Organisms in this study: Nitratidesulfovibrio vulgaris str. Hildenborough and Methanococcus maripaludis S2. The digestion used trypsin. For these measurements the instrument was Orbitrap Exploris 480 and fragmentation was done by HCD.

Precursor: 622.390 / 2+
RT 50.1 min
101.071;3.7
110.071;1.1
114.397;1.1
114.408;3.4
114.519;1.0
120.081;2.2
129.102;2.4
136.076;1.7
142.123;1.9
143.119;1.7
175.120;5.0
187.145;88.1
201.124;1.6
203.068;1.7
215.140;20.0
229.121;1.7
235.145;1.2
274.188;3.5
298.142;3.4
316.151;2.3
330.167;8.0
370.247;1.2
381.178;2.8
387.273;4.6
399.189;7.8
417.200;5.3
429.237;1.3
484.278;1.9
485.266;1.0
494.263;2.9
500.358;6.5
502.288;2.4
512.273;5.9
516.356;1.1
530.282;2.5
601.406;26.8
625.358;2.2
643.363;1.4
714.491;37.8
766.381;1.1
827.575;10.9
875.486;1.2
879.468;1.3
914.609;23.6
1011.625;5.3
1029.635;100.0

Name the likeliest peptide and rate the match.
TIDSLLTLLVR [secure, 99%]

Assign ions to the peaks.
175.120 y1
187.145 a2
201.124 int SL
203.068 int DS
215.140 b2
229.121 int ID
274.188 y2
298.142 int IDS-H2O
316.151 int IDS
330.167 b3
370.247 y3-NH3
387.273 y3
399.189 b4-H2O
417.200 b4
429.237 int IDSL
500.358 y4
502.288 a5
512.273 b5-H2O
530.282 b5
601.406 y5
625.358 b6-H2O
643.363 b6
714.491 y6
827.575 y7
914.609 y8
1011.625 y9-H2O
1029.635 y9

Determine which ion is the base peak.
m/z 1029.635 = y9; the last 9 residues (DSLLTLLVR), charge 1+.

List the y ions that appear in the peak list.
y1, y2, y3, y4, y5, y6, y7, y8 and y9.

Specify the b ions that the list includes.
b2, b3, b4, b5 and b6.